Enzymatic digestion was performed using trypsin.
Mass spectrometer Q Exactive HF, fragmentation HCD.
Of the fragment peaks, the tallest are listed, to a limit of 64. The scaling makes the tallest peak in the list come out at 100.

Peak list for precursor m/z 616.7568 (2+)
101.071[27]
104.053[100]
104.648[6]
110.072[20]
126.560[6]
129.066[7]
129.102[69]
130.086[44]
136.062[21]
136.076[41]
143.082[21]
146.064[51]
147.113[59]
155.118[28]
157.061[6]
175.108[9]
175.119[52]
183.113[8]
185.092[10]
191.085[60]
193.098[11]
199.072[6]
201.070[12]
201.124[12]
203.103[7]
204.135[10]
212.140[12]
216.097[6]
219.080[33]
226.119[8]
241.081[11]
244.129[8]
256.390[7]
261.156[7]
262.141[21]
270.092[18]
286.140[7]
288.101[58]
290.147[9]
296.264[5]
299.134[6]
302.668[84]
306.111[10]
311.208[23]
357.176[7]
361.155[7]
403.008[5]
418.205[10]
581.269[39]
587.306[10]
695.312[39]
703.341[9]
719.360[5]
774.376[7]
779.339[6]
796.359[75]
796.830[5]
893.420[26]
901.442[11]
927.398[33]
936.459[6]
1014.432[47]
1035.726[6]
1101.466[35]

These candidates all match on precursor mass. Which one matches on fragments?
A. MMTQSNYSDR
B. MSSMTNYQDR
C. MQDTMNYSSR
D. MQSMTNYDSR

Selected: B, MSSMTNYQDR.

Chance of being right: 0.99
Fragment assignments: 175.119 (y(1)) | 290.147 (y(2)) | 418.205 (y(3)) | 581.269 (y(4)) | 695.312 (y(5)) | 796.359 (y(6)) | 927.398 (y(7)) | 1014.432 (y(8)) | 1101.466 (y(9)) | 219.080 (b(2)) | 306.111 (b(3)) | 779.339 (y(6)-NH3) | 201.070 (b(2)-H2O) | 288.101 (b(3)-H2O) | 191.085 (a(2)) | 216.097 (internal TN) | 101.071 (immonium Q) | 104.053 (immonium M) | 136.076 (immonium Y)